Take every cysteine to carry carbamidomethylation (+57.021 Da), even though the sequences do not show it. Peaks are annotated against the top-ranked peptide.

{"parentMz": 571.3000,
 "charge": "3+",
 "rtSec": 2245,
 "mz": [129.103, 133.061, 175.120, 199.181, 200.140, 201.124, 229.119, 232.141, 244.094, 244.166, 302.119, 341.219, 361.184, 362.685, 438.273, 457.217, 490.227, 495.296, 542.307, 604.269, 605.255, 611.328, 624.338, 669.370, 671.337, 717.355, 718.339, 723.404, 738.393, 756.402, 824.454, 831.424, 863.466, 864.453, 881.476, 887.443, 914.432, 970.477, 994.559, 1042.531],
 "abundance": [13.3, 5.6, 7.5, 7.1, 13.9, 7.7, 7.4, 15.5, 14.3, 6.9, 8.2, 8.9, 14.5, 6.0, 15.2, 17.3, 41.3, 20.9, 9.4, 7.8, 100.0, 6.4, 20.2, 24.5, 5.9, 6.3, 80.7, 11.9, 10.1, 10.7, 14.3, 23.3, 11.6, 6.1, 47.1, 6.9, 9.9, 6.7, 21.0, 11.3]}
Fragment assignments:
ion	m/z
y1	175.12
y2	232.14
y3	361.18
y4	490.23
y5	605.26
y6	718.34
y7	831.42
b2	244.09
b6	671.34
b8	881.48
b9	994.56
y11-H2O^2	611.33
b8-H2O	863.47
b8-NH3	864.45
LD-CO internal	201.12
LD internal	229.12
Assignment: DQTKPTPLILDEQ[+0.9840]GR, probability 99%
PTMs: deamidation on Q13 | Monoisotopic mass: 1710.8788 Da | Precursor mass error: -0.4 ppm | Taxon: Homo sapiens | Measured neutral mass: 1710.878 Da | Residues the ladder does not order: D1-Q2, T3-T6, P7-L8

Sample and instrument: The sample was prepared from Homo sapiens. Digestion: trypsin. The technique used to fragment the peptides was HCD.